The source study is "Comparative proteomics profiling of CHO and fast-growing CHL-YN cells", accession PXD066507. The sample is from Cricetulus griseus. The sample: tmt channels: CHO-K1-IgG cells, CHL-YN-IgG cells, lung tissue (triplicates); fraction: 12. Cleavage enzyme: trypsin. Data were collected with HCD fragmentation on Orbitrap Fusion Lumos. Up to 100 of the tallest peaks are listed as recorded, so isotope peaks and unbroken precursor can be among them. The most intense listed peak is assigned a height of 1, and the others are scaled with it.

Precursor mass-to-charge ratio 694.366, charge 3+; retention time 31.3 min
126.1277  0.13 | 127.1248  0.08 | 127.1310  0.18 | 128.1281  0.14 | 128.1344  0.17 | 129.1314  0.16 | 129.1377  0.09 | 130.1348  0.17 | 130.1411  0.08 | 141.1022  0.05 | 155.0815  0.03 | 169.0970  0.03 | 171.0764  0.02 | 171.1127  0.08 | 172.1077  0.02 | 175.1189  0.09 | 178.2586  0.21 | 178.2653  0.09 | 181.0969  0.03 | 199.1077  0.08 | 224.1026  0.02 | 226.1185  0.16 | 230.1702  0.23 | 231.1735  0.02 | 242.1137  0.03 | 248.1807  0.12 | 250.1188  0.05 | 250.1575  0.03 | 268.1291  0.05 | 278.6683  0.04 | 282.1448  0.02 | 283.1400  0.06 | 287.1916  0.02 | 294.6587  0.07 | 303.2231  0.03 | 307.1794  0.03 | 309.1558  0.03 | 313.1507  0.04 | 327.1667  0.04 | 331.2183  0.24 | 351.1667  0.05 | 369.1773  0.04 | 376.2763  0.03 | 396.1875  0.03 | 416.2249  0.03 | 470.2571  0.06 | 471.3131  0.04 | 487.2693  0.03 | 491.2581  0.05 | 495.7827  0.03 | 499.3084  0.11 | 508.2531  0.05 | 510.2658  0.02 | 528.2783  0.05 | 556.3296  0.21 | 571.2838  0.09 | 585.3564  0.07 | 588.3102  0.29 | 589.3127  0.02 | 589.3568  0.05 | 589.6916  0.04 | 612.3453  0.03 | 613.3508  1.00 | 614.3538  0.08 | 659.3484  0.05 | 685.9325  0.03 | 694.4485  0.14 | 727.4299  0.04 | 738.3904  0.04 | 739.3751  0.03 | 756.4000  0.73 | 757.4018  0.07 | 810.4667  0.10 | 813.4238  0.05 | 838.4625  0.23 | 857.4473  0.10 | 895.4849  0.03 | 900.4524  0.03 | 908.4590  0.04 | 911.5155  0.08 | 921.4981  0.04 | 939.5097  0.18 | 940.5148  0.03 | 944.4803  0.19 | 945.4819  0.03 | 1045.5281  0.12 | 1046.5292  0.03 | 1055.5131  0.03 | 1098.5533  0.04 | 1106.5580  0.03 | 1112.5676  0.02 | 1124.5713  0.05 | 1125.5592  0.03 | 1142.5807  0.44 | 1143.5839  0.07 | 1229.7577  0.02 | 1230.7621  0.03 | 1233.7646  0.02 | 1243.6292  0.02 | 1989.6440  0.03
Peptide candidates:
#1 [+229.1629]-TPAGGPQTPTSTPAPGSATR 0.99
Mods: a TMT 6/10/11-plex tag on the N-terminus
Elemental formula: C85[13C]4H146N25[15N]O31
Calculated monoisotopic mass: 2080.0752 Da
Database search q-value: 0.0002
Protein: Ess-2 splicing factor (Ess2, G3HER2)
Position in protein: 430-449
Organism: Cricetulus griseus
Measured neutral mass: 2080.076 Da
Residues whose order the peaks leave open: P2-A3, P6-Q7, G16-T19
Peak assignments: 126.1277 = reporter, 127.1248 = reporter, 127.1310 = reporter, 128.1281 = reporter, 128.1344 = reporter, 129.1314 = reporter, 129.1377 = reporter, 130.1348 = reporter, 130.1411 = reporter, 141.1022 = int PA-CO, 155.0815 = int GP, 169.0970 = int PA, 171.1127 = int TP-CO, 175.1189 = y1+, 181.0969 = int TP-H2O, 199.1077 = int TP, 224.1026 = int PGS-H2O, 226.1185 = int PQ, 230.1702 = cleaved tag, 231.1735 = cleaved tag isotope, 242.1137 = int PGS, 283.1400 = int GPQ, 294.6587 = y6++, 303.2231 = a1+, 309.1558 = int PQT-H2O, 313.1507 = int APGS, 327.1667 = int PQT, 331.2183 = b1+, 416.2249 = y4-H2O+, 471.3131 = a3+, 491.2581 = y5+, 499.3084 = b3+, 508.2531 = int PAGGPQ, 556.3296 = b4+, 571.2838 = y6-NH3+, 585.3564 = a5+, 588.3102 = y6+, 589.3127 = y6+ isotope, 613.3508 = b5+, 614.3538 = b5+ isotope, 659.3484 = y7+, 738.3904 = y8-H2O+, 739.3751 = y8-NH3+, 756.4000 = y8+, 757.4018 = y8+ isotope, 810.4667 = a7+, 838.4625 = b7+, 857.4473 = y9+, 911.5155 = a8+, 921.4981 = b8-H2O+, 939.5097 = b8+, 940.5148 = b8+ isotope, 944.4803 = y10+, 945.4819 = y10+ isotope, 1045.5281 = y11+, 1046.5292 = y11+ isotope, 1124.5713 = y12-H2O+, 1125.5592 = y12-NH3+, 1142.5807 = y12+, 1143.5839 = y12+ isotope, 1243.6292 = y13+